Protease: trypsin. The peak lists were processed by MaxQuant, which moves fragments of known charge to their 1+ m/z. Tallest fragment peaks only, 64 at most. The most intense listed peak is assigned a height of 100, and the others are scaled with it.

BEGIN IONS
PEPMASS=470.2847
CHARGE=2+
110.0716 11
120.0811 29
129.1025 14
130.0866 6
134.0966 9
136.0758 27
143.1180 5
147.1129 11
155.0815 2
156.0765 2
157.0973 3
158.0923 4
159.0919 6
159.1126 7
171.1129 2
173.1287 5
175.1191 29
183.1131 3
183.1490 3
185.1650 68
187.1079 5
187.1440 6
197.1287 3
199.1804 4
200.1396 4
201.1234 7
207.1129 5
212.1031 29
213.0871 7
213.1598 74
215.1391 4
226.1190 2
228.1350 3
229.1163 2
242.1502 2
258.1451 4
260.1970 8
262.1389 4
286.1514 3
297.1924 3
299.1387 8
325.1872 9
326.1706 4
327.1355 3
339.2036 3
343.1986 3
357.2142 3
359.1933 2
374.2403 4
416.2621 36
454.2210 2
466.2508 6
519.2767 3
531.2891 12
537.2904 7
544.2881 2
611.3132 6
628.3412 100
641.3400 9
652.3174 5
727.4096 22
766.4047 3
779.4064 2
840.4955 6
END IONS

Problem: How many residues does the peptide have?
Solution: 8 amino acid residues.

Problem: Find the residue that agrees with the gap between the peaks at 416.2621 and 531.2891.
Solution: The distance between the peaks is 115.0270, which fits the residue mass of aspartate (D), 115.0269.

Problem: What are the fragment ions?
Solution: 158.0923: y1-NH3; 175.1191: y1; 185.1650: a2; 197.1287: internal VP; 201.1234: internal DL-CO; 213.0871: internal PD; 213.1598: b2; 229.1163: internal DL; 242.1502: internal LQ; 286.1514: y2-NH3; 326.1706: internal PDL; 416.2621: y3; 531.2891: y4; 611.3132: y5-NH3; 628.3412: y5; 727.4096: y6; 840.4955: y7

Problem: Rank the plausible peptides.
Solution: VLVPDLQR
Est. probability: 0.99

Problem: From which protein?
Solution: Exportin-2 (LOC118277549, A0A9R0EWW2, Spodoptera frugiperda), residues 829 to 836; the same sequence is also encoded elsewhere (other genes: 1).